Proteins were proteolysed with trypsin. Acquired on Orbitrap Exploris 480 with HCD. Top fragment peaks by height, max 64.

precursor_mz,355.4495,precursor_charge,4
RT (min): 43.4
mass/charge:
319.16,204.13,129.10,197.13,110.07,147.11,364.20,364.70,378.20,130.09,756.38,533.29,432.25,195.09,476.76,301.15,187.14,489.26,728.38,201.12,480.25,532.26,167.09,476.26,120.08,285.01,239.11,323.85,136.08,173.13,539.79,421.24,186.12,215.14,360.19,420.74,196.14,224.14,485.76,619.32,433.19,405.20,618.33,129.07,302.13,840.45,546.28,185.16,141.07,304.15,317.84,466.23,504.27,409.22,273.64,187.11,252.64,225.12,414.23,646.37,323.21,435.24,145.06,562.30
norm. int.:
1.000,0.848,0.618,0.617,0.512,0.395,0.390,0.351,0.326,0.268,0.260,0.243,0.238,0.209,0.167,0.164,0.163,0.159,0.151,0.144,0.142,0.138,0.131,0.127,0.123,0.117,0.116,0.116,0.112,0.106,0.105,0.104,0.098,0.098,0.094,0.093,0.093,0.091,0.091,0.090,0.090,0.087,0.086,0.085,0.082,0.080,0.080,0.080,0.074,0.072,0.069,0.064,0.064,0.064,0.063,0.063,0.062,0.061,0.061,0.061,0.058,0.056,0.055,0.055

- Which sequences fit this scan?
  1. QLVTHGHITIN(+0.98)GK 0.99

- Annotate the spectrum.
  110.07 immonium H
129.10 y1-H2O
130.09 y1-NH3
147.11 y1
167.09 HG-CO internal
173.13 VT-CO internal
186.12 y2-H2O
187.11 y2-NH3
187.14 IT-CO internal
195.09 HG internal
197.13 IT-H2O internal
201.12 VT internal
204.13 y2
215.14 IT internal
224.14 b2-H2O
225.12 b2-NH3
239.11 TH internal
301.15 y3-H2O
302.13 y3-NH3
319.16 y3
323.21 b3-H2O
360.19 y10+++
378.20 b7-H2O++
409.22 GHIT internal
414.23 y4-H2O
432.25 y4
433.19 THGH internal
435.24 b8-NH3++
480.25 y9-H2O++
485.76 b9-NH3++
489.26 y9++
533.29 y5
539.79 y10++
562.30 b5-NH3
618.33 b6-H2O
619.32 b6-NH3
646.37 y6
756.38 b7-NH3
840.45 y8

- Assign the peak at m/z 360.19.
  Peak m/z 360.19 -> y10+++: the last 10 residues (THGHITINGK), charge 3+.

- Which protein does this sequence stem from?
  Small ribosomal subunit protein uS4 (rpsD, A0A857DGL1), residues 119 to 131.

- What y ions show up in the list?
  y1, y2, y3, y4, y5, y6, y8, y9 and y10.